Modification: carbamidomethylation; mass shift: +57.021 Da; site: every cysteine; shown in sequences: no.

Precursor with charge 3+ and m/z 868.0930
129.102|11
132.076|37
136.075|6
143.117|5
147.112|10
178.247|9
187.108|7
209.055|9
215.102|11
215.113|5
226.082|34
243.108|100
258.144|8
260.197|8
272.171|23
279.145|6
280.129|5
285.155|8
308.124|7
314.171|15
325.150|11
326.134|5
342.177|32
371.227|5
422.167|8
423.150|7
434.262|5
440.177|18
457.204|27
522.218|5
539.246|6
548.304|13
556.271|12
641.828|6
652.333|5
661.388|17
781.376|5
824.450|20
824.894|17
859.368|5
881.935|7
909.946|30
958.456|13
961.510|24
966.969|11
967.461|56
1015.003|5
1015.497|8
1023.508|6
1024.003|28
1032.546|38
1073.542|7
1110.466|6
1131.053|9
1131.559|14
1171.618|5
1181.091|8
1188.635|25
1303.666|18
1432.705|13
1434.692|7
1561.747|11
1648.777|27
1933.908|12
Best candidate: NQVDVIN[Deamidated]GISEEDGVAHYLNSSLK
Confidence: 99%
Modifications: deamidation on N7; Theoretical neutral mass: 2601.2558 Da; Precursor mass error: +0.5 ppm; Matched intensity: 80%; Cleavages seen: 19 of 23; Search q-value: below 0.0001; Measured neutral mass: 2601.257 Da; Order taken from the database: N1-Q2, G8-I9, G14-V15
Interpreted peaks:
243.108: b2
967.461: y18 2+
1032.546: y9
226.082: b2-NH3
342.177: b3
909.946: y17 2+
1024.003: y19 2+
1648.777: y15
457.204: b4
1188.635: y11
961.510: y8
824.450: y7
440.177: b4-NH3
1303.666: y12
661.388: y6
824.894: y15 2+
314.171: int VDV
1131.559: y21 2+ iso1
548.304: y5
958.456: y18-H2O 2+
1432.705: y13
556.271: b5
1933.908: y18
129.102: y1-H2O
325.150: b3-NH3
215.102: int VD
1561.747: y14
147.112: y1
1131.053: y21 2+
1015.497: y19-NH3 2+
258.144: int GIS
260.197: y2
187.108: int VD-CO
1073.542: y20 2+
136.075: imm(Y)
1023.508: b10-H2O
539.246: b5-NH3
781.376: y14 2+
652.333: y12 2+
1171.618: y11-NH3
1015.003: y19-H2O 2+
215.113: a2
434.262: y4

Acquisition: Sampled organism(s): Prevotella intermedia ATCC 25611 = DSM 20706. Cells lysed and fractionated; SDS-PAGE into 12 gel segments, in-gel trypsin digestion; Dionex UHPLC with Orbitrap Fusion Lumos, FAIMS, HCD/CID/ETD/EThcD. Sample conditions: strain: ATCC 25611. The enzyme used for digestion was trypsin. Analysis was carried out on Orbitrap Fusion Lumos.